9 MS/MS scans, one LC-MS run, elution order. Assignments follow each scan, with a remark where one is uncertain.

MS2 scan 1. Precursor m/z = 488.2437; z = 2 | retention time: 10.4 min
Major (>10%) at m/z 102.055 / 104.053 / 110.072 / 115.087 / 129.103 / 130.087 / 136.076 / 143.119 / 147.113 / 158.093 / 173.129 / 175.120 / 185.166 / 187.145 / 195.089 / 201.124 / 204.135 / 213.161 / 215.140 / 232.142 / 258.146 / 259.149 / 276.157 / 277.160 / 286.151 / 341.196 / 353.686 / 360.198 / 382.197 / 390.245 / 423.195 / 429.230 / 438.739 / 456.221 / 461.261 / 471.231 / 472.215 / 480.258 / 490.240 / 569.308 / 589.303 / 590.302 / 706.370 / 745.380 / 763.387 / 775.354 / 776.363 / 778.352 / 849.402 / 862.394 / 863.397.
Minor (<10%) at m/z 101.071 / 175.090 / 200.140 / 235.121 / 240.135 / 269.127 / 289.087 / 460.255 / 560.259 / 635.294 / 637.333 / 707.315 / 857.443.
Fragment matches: 102.055 -> imm E; 158.093 -> y1-NH3; 173.129 -> a2; 175.120 -> y1; 201.124 -> b2; 232.142 -> y2; 240.135 -> b3-H2O; 258.146 -> b3; 286.151 -> y5-H2O²⁺; 460.255 -> y4; 589.303 -> y5; 775.354 -> y7; 862.394 -> y8
Ranked matches:
* LSGEEVEGR [90%]

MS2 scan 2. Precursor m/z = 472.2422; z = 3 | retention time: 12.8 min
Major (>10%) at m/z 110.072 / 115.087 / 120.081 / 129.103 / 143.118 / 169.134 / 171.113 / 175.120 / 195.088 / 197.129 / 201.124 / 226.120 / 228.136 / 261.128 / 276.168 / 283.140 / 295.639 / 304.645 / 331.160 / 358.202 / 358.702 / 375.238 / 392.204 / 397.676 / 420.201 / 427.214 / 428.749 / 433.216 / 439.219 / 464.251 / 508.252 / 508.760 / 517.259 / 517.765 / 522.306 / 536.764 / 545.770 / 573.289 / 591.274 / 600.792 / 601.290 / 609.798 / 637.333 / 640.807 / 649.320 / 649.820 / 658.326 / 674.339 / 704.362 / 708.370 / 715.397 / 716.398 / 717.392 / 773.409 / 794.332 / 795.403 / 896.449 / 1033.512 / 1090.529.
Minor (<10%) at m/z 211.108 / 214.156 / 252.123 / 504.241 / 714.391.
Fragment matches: 110.072 -> imm H; 120.081 -> imm F; 169.134 -> a2; 175.120 -> y1; 195.088 -> int. GH; 197.129 -> b2; 201.124 -> int. VT; 226.120 -> int. PQ; 276.168 -> y2; 283.140 -> int. PQG; 375.238 -> y3; 420.201 -> int. PQGH; 439.219 -> y12³⁺; 508.252 -> y9-H2O²⁺; 517.259 -> y9²⁺; 522.306 -> y4; 536.764 -> y10-H2O²⁺; 545.770 -> y10²⁺; 600.792 -> y11-H2O²⁺; 601.290 -> y11-NH3²⁺; 609.798 -> y11²⁺; 637.333 -> y5; 649.320 -> y12-H2O²⁺; 649.820 -> y12-H2O²⁺ 13C; 658.326 -> y12²⁺; 708.370 -> y6; 795.403 -> y7; 896.449 -> y8; 1033.512 -> y9; 1090.529 -> y10
Ranked matches:
* VPQGHTSADFVTR [99%]

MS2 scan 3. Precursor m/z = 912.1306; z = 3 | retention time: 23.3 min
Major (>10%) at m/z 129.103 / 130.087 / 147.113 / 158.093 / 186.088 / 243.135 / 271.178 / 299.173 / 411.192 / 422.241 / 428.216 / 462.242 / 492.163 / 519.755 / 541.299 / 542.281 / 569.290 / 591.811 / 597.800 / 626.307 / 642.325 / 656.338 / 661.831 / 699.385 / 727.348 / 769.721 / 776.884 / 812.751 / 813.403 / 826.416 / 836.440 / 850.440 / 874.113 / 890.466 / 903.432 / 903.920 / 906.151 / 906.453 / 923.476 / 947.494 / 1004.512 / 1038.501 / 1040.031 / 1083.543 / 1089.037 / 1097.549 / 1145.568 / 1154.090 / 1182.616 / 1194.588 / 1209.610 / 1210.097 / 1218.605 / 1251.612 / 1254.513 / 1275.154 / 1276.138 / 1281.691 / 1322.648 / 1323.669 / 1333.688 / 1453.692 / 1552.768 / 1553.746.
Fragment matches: 129.103 -> y1-H2O; 130.087 -> y1-NH3; 147.113 -> y1; 158.093 -> a2; 186.088 -> b2; 243.135 -> int. LE; 271.178 -> a3; 299.173 -> b3; 411.192 -> b4-NH3; 428.216 -> b4; 462.242 -> y9²⁺; 519.755 -> y10²⁺; 541.299 -> b5; 542.281 -> b10²⁺; 569.290 -> y11²⁺; 591.811 -> b11²⁺; 597.800 -> y12²⁺; 626.307 -> y13²⁺; 661.831 -> y14²⁺; 699.385 -> y7; 776.884 -> y16²⁺; 826.416 -> y17²⁺; 836.440 -> y8; 850.440 -> y25³⁺; 874.113 -> y26³⁺; 890.466 -> y18²⁺; 906.453 -> b18²⁺; 923.476 -> y9; 947.494 -> y19²⁺; 1004.512 -> y20²⁺; 1038.501 -> y10; 1040.031 -> y21²⁺; 1083.543 -> b10; 1089.037 -> y22-NH3²⁺; 1097.549 -> y22²⁺; 1145.568 -> y23-NH3²⁺; 1154.090 -> y23²⁺; 1182.616 -> b11; 1194.588 -> y12; 1209.610 -> y24-H2O²⁺; 1210.097 -> y24-NH3²⁺; 1218.605 -> y24²⁺; 1251.612 -> y13; 1275.154 -> y25²⁺; 1281.691 -> b12; 1322.648 -> y14; 1453.692 -> y15; 1552.768 -> y16
Ranked matches:
* NALEIDANNKVVMAGGVDSHSH[Oxidation]IAGAK [90%]
* NALEIDANNKVVMAGGVDSH[Oxidation]SHIAGAK [5%]

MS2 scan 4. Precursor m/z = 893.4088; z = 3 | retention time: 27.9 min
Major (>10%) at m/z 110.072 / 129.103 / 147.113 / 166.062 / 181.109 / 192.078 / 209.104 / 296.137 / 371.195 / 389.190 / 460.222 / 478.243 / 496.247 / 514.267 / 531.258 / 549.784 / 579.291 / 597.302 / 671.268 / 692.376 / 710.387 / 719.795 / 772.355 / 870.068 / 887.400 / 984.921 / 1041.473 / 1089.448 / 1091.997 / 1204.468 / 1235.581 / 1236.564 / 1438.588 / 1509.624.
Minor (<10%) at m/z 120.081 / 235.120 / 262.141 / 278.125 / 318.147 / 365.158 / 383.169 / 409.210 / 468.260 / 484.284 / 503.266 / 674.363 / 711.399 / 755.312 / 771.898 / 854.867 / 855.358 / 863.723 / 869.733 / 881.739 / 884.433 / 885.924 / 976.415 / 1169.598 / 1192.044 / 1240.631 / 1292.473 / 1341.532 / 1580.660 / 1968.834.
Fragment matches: 110.072 -> imm H; 120.081 -> imm F; 129.103 -> y1-H2O; 147.113 -> y1; 181.109 -> a2; 209.104 -> b2; 235.120 -> int. PH; 262.141 -> y2; 278.125 -> b3-H2O; 296.137 -> b3; 318.147 -> int. PYG; 365.158 -> b4-H2O; 383.169 -> b4; 409.210 -> y3; 460.222 -> int. PYGAA; 478.243 -> b5-H2O; 514.267 -> b10²⁺; 531.258 -> int. PYGAAA; 549.784 -> b11²⁺; 579.291 -> b6-H2O; 597.302 -> b6; 671.268 -> y11²⁺; 692.376 -> b7-H2O; 710.387 -> b7; 719.795 -> y12²⁺; 755.312 -> y13²⁺; 772.355 -> y6; 854.867 -> y16²⁺; 869.733 -> y24³⁺; 870.068 -> y24³⁺ 13C; 887.400 -> parent-H2O³⁺; 976.415 -> y18-NH3²⁺; 984.921 -> y18²⁺; 1041.473 -> y19²⁺; 1089.448 -> y9; 1091.997 -> b21²⁺; 1169.598 -> b12; 1192.044 -> y22²⁺; 1204.468 -> y10; 1240.631 -> b13; 1341.532 -> y11; 1438.588 -> y12; 1509.624 -> y13; 1580.660 -> y14; 1968.834 -> y18
Ranked matches:
* AHSSLTLPYGAAAPHDSDDFESFDK [99%]

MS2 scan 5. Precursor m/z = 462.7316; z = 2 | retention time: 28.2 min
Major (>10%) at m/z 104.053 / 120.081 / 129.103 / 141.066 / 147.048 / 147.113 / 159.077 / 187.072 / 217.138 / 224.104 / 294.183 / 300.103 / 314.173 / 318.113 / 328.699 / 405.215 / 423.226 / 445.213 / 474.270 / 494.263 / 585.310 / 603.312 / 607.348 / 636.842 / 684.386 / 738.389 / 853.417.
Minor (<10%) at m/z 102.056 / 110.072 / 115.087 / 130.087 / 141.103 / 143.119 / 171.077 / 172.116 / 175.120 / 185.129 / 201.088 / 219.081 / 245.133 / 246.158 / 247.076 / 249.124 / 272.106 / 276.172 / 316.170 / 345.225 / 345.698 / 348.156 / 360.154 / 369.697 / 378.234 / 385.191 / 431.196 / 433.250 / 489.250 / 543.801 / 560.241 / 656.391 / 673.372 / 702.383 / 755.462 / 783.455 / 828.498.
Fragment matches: 102.056 -> imm E; 104.053 -> imm M; 120.081 -> imm F; 129.103 -> y1-H2O; 130.087 -> y1-NH3; 147.113 -> y1; 159.077 -> a2; 185.129 -> int. LA; 187.072 -> b2; 201.088 -> int. AE; 217.138 -> int. ML-CO; 219.081 -> int. DM-CO; 245.133 -> int. ML; 247.076 -> int. DM; 276.172 -> y2-H2O; 294.183 -> y2; 300.103 -> b3-H2O; 314.173 -> int. LAE; 316.170 -> int. MLA; 318.113 -> b3; 348.156 -> int. AEF; 369.697 -> y6²⁺; 405.215 -> y3-H2O; 423.226 -> y3; 431.196 -> b4; 445.213 -> int. MLAE; 494.263 -> y4; 607.348 -> y5; 738.389 -> y6; 853.417 -> y7
Ranked matches:
* ADMLAEFK [99%]

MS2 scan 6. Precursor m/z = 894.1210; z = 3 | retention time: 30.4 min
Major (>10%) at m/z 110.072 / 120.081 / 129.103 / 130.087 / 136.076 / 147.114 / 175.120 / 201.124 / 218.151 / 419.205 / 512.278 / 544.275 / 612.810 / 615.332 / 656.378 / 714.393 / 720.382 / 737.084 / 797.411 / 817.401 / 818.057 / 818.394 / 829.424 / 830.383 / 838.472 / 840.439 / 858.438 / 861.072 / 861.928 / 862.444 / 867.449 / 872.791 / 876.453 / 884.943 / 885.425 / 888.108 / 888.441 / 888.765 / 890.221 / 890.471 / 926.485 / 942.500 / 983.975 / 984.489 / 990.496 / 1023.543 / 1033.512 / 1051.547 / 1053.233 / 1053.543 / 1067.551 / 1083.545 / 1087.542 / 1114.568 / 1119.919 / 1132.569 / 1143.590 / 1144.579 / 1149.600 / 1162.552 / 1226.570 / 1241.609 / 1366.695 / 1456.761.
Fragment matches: 110.072 -> imm H; 175.120 -> y1; 512.278 -> y10-CH4SO²⁺; 544.275 -> y10²⁺; 612.810 -> y11²⁺; 615.332 -> b6; 714.393 -> b7; 797.411 -> b16²⁺; 829.424 -> b8; 872.791 -> parent-CH4SO³⁺; 888.108 -> parent-H2O³⁺; 888.441 -> parent-NH3³⁺; 926.485 -> y9-CH4SO; 942.500 -> b9; 983.975 -> y19²⁺; 990.496 -> y9; 1023.543 -> y10-CH4SO; 1033.512 -> y20²⁺; 1083.545 -> b11-NH3; 1087.542 -> y10; 1456.761 -> b15
Ranked matches:
* KAGQMVVDITGGEGIHPPNLM[Oxidation]VGGMR [75%]
* KAGQMVVDITGGEGIHPPNLMVGGM[Oxidation]R [15%]

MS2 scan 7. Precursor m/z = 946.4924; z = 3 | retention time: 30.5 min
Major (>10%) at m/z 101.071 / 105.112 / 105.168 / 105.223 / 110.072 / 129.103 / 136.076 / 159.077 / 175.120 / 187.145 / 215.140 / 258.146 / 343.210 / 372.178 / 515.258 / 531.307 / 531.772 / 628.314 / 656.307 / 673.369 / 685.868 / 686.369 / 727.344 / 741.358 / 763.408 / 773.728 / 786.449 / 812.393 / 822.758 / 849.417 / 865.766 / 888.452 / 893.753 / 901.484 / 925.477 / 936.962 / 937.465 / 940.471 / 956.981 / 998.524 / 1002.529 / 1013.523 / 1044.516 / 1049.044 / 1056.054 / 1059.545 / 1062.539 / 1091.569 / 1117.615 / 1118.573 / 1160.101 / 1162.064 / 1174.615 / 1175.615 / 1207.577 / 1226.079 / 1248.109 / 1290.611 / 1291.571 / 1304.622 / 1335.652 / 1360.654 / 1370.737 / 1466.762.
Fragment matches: 110.072 -> imm H; 136.076 -> imm Y; 175.120 -> y1; 215.140 -> a2; 258.146 -> int. EK; 343.210 -> y3; 372.178 -> b3; 515.258 -> y5; 531.772 -> y10²⁺; 628.314 -> a5; 656.307 -> b5; 727.344 -> b6; 741.358 -> y7; 812.393 -> y8; 822.758 -> y22³⁺; 865.766 -> y23³⁺; 888.452 -> b15²⁺; 925.477 -> y9; 940.471 -> parent-H2O³⁺; 956.981 -> b16²⁺; 998.524 -> y18²⁺; 1013.523 -> b17²⁺; 1044.516 -> y10-H2O; 1049.044 -> b18²⁺; 1056.054 -> y19²⁺; 1062.539 -> y10; 1091.569 -> y20²⁺; 1160.101 -> y21²⁺; 1175.615 -> y11; 1248.109 -> b22²⁺; 1304.622 -> b11
Ranked matches:
* ELEFHADSYLVTEKLHLAPEGDAPR [90%]

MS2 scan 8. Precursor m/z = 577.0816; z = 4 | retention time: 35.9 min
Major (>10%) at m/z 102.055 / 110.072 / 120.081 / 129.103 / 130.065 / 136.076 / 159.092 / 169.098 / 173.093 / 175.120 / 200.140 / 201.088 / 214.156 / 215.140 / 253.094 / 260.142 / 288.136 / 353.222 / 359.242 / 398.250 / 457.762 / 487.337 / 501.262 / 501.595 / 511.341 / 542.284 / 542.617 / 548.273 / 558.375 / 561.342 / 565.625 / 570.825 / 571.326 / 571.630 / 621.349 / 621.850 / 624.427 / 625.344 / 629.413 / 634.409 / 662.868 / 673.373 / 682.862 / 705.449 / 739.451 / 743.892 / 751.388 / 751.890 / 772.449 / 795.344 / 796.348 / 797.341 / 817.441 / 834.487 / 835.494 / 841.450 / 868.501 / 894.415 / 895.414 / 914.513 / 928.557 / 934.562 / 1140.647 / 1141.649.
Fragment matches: 102.055 -> imm E; 110.072 -> imm H; 201.088 -> y2-H2O; 398.250 -> b3; 511.341 -> b4; 548.273 -> y5; 624.427 -> b5; 662.868 -> y12²⁺; 739.451 -> b6; 841.450 -> y15²⁺; 868.501 -> b7; 914.513 -> b16-NH3²⁺
Ranked matches:
* RQILLDEIEKLGVHLSKNEA [90%]

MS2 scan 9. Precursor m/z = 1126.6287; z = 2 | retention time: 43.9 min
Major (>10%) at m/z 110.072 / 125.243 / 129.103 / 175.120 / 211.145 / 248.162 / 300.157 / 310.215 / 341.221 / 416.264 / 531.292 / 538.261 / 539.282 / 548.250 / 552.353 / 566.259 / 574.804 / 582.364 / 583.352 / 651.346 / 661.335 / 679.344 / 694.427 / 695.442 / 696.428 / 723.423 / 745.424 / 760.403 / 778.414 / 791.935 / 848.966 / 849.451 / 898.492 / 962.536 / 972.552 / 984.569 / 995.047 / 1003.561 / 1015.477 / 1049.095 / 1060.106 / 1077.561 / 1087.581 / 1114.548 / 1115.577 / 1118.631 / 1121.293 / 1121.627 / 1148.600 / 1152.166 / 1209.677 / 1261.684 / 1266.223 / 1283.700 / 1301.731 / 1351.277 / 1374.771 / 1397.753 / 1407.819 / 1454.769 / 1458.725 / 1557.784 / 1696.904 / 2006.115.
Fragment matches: 129.103 -> y1-H2O; 248.162 -> y2; 341.221 -> b4; 539.282 -> y4; 582.364 -> b7; 695.442 -> b8; 1015.477 -> y8; 1114.548 -> y9; 1458.725 -> y13; 1557.784 -> y14
Ranked matches:
* GLVAIAGIVSASVVPDTYYQTK [90%]

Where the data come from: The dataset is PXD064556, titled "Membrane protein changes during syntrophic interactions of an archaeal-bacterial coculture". Species in the dataset: Nitratidesulfovibrio vulgaris str. Hildenborough and Methanococcus maripaludis S2. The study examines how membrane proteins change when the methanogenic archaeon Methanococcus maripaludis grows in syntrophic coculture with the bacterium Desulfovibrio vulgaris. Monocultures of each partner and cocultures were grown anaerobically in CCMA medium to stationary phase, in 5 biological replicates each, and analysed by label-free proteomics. Proteolysis was carried out with trypsin. Peptides were fragmented with HCD and the spectra were recorded on Orbitrap Exploris 480.